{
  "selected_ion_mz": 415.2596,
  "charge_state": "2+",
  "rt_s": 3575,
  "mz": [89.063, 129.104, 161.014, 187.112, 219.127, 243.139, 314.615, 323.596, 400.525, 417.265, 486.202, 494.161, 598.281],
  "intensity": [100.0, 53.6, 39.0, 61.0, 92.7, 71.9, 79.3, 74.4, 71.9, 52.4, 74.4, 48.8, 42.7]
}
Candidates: {"KNLGNRK": "90%"}
Theoretical neutral mass: 828.4930 Da
Error: +14.0 ppm
Backbone bonds with an ion: 2 of 6
Precursor neutral mass: 828.505 Da
Labelled peaks: 129.104 -> y1-18, 243.139 -> b2, 417.265 -> y3

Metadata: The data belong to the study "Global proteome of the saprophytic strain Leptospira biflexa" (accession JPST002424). Conditions of this sample: organism: Leptospira biflexa; strain: serovar Patoc strain Patoc 1 (Paris); fraction: gel section 11. The digest was prepared with trypsin. The instrument was Q Exactive.